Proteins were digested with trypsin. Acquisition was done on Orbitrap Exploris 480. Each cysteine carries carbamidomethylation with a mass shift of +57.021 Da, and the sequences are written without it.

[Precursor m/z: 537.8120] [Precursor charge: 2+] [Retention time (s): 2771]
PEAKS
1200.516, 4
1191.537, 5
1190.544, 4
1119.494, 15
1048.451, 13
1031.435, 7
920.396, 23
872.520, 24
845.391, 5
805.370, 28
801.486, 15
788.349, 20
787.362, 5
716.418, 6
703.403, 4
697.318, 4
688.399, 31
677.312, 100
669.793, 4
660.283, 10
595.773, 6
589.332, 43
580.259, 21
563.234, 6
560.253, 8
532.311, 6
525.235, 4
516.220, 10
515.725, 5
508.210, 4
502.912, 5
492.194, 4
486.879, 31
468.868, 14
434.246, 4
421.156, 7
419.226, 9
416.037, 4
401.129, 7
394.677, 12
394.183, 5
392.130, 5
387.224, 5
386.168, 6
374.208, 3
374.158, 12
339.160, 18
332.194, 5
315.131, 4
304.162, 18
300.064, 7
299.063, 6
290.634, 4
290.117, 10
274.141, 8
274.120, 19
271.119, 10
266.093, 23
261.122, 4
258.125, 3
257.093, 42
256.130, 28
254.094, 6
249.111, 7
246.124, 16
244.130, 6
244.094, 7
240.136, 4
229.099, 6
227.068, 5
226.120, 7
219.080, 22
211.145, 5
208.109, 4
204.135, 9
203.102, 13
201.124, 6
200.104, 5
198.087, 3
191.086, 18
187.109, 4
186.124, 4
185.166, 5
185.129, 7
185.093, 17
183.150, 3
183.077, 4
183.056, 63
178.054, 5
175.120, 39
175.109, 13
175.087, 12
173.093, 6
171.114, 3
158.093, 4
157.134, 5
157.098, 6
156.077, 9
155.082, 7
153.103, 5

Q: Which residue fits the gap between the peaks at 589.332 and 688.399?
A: The gap is 99.067, which matches valine (V), residue mass 99.068.

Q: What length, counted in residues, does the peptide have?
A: Number of residues: 12.

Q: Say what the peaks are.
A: 204.135: y2 | 332.194: y4 | 419.226: y5 | 532.311: y6 | 589.332: y7 | 688.399: y8 | 801.486: y9 | 872.520: y10 | 203.102: b2 | 274.141: b3 | 387.224: b4 | 186.124: y2-18 | 187.109: y2-17 | 185.093: b2-18 | 256.130: b3-18 | 175.109: a2

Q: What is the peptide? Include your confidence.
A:
1. TTALVGLSGAGK 99%

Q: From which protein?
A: ABC transporter domain-containing protein (CHLRE_16g669525v5, A0A2K3CUG6), residues 103 to 114.

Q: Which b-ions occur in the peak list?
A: b2, b3 and b4.